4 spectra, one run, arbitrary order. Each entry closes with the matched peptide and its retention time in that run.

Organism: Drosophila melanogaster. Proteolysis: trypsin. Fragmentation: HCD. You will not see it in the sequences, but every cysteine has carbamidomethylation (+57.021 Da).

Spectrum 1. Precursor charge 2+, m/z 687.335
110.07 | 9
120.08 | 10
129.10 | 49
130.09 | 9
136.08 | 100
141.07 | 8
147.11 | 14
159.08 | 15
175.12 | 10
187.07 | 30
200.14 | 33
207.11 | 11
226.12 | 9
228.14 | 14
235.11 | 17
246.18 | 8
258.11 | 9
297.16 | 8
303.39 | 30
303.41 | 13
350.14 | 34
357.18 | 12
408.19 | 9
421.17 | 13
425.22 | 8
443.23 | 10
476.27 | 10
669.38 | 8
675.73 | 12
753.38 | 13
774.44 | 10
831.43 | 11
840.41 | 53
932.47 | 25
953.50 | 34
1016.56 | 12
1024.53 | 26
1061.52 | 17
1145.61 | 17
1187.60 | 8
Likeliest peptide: GEYALSNYTEVK
Estimated confidence: 99%
Explained peaks:
mz,ion
136.08,immonium Y
840.41,y7+
129.10,y1-H2O+
350.14,b3+
953.50,y8+
187.07,b2+
1024.53,y9+
235.11,int. YA
159.08,a2+
147.11,y1+
753.38,y6+
421.17,b4+
207.11,int. YA-CO
476.27,y4+
130.09,y1-NH3+
246.18,y2+
1187.60,y10+
tR = 88.8 min

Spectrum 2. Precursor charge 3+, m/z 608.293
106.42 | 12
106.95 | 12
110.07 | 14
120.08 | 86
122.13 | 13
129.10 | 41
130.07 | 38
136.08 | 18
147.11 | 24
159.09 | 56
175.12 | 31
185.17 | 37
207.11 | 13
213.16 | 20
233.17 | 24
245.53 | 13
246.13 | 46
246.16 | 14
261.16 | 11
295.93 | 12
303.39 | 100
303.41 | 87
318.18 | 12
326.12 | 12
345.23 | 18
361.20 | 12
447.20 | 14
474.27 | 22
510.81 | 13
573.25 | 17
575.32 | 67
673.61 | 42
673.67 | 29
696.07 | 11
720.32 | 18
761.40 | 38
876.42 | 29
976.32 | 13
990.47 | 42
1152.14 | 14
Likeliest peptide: CIQGNFLNDWTEVAR
Estimated confidence: 99%
Explained peaks:
mz,ion
120.08,immonium F
575.32,y5+
159.09,immonium W
246.13,a2+
990.47,y8+
761.40,y6+
175.12,y1+
876.42,y7+
233.17,int. FL-CO
474.27,y4+
720.32,b6+
345.23,y3+
573.25,b5+
447.20,int. QGNF
246.16,y2+
261.16,int. FL
tR = 130.2 min

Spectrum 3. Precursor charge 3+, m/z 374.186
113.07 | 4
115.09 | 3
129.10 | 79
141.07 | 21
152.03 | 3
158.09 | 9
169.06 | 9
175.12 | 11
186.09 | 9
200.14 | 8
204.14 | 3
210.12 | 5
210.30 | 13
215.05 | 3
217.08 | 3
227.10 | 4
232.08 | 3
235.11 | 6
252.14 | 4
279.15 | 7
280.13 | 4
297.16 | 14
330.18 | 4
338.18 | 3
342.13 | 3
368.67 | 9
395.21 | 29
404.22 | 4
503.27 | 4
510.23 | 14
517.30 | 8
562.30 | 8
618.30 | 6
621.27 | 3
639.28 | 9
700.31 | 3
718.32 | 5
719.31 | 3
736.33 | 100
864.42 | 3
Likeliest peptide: ANAKPEDGYR
Estimated confidence: 99%
Explained peaks:
mz,ion
736.33,y6+
395.21,y3+
510.23,y4+
297.16,b6-H2O++
175.12,y1+
639.28,y5+
368.67,y6++
169.06,b2-NH3+
158.09,a2+
186.09,b2+
200.14,int. AK
718.32,y6-H2O+
227.10,int. PE
719.31,y6-NH3+
342.13,int. PED
621.27,y5-H2O+
338.18,y2+
864.42,y7+
tR = 38.9 min

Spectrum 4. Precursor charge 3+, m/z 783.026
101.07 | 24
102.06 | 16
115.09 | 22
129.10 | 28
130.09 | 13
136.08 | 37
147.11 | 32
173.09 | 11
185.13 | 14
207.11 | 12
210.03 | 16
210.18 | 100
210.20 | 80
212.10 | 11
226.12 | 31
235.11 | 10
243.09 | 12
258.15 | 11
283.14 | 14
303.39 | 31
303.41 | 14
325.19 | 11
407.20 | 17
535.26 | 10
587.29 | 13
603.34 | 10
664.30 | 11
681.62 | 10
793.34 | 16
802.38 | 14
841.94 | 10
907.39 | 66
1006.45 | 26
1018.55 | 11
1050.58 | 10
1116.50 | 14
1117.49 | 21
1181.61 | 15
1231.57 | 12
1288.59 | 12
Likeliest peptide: NPFDLNTEQGPQVNEEQMEK
Estimated confidence: 99%
Explained peaks:
mz,ion
907.39,y7+
147.11,y1+
129.10,y1-H2O+
1006.45,y8+
101.07,immonium Q
1117.49,y9-NH3+
407.20,y3+
102.06,immonium E
793.34,y6+
283.14,int. QGP
802.38,b7+
1116.50,b10+
130.09,y1-NH3+
587.29,b5+
1288.59,y11+
1231.57,y10+
325.19,int. PQV
258.15,y2-H2O+
212.10,b2+
664.30,y5+
535.26,y4+
tR = 98.6 min